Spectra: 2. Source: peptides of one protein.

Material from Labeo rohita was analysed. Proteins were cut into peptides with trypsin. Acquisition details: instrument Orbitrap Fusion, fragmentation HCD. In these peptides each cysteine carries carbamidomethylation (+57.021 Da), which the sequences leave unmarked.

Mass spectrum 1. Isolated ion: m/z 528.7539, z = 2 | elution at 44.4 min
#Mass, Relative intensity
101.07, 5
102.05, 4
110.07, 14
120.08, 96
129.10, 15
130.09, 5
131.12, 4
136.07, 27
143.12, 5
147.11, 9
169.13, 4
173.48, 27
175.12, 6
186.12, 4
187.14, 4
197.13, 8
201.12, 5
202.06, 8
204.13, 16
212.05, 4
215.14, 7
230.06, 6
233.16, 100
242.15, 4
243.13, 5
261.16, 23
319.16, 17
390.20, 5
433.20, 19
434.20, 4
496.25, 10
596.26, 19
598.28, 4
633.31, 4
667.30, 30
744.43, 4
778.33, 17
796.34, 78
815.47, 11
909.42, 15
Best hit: FLEAYNDGK
Posterior probability: 99%
Alternatives: -
Explained peaks: 102.05 -> imm(E); 120.08 -> imm(F); 129.10 -> y1-H2O; 130.09 -> y1-NH3; 136.07 -> imm(Y); 147.11 -> y1; 186.12 -> y2-H2O; 204.13 -> y2; 215.14 -> LE-CO internal; 233.16 -> a2; 243.13 -> LE internal; 261.16 -> b2; 319.16 -> y3; 390.20 -> b3; 433.20 -> y4; 596.26 -> y5; 667.30 -> y6; 778.33 -> y7-H2O; 796.34 -> y7; 909.42 -> y8

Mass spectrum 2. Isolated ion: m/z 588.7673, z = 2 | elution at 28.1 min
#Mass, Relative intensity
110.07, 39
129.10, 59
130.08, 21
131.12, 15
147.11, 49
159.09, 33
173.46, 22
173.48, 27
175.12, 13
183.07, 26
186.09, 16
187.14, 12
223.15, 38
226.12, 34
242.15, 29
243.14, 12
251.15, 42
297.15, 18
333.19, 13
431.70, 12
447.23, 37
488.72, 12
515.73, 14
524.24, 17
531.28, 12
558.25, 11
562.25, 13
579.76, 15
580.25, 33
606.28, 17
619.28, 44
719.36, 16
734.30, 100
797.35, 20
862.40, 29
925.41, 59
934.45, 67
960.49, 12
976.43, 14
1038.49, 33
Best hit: (ac)-SANKDGDGGWK
Posterior probability: 99%
Alternatives: -
Explained peaks: 129.10 -> y1-H2O; 130.08 -> y1-NH3; 147.11 -> y1; 159.09 -> imm(W); 183.07 -> b2-H2O; 186.09 -> AN internal; 243.14 -> NK internal; 333.19 -> y2; 431.70 -> y8++; 447.23 -> y4; 488.72 -> y9++; 515.73 -> y10-NH3++; 524.24 -> y10++; 558.25 -> b5; 562.25 -> y5; 579.76 -> precursor-H2O++; 580.25 -> precursor-NH3++; 619.28 -> y6; 734.30 -> y7; 862.40 -> y8; 976.43 -> y9

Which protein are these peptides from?
Sodium/potassium-transporting ATPase subunit beta (H4Q32_012121, A0ABQ8ML33).

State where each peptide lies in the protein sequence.
SANKDGDGGWK (2-12), FLEAYNDGK (107-115).

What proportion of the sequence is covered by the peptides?
In residues: 20 of 277, or 7%.